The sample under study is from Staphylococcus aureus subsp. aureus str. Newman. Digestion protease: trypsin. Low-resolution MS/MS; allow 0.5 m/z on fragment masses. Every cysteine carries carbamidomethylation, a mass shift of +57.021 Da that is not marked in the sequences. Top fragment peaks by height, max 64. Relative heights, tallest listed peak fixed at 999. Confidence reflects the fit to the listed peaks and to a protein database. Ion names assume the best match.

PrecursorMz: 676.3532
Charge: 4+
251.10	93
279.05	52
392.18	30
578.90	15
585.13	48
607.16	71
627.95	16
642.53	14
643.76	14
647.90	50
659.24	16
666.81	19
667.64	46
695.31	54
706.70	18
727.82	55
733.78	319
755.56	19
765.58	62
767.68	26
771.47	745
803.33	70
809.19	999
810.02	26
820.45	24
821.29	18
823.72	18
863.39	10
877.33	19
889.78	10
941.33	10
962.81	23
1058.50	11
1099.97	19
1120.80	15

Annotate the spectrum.
y(13)++ at 820.45, y(17)+++ at 695.31, y(18)+++ +D at 733.78, y(20)+++ +LI at 809.19, b(2)+ +DY at 279.05, b(3)+ +L at 392.18, b(16)++ at 962.81, a(2)+ at 251.10

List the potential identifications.
* DYLIDSDKLVEKDFNKNELIYK, probability 99%

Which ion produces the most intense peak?
m/z 809.19 is assigned as y(20)+++, that is, the last 20 residues (LIDSDKLVEKDFNKNELIYK), charge 3+.